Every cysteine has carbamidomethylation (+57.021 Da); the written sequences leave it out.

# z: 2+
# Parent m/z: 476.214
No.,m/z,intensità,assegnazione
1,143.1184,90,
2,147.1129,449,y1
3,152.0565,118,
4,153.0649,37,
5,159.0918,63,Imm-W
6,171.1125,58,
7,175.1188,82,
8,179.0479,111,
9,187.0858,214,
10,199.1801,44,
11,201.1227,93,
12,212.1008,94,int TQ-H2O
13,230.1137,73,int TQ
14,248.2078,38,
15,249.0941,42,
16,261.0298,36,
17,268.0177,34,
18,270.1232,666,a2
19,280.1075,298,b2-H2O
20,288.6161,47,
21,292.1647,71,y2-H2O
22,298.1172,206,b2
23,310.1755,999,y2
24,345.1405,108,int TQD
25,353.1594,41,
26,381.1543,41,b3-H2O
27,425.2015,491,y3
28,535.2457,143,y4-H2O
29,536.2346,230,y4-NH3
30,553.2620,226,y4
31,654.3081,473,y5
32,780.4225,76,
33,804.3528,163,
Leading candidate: [Gln->pyro-Glu]-QWTQDYK [99%]
Formula: C44H58N10O14
Intensity explained: 78%
Bond coverage: 5 of 6
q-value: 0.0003
Neutral mass: 950.413 Da

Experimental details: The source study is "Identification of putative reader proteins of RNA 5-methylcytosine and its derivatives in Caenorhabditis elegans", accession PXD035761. The sample comes from Caenorhabditis elegans. Recorded for this sample: material: whole worm lysate, RNA bait pulldown; time: gravid adult; medium: NGM plates with E. coli HB101. The digestion used trypsin. The instrument used was Q Exactive. These are deconvoluted peaks, so an ion of higher charge, the precursor included, can appear at its 1+ m/z.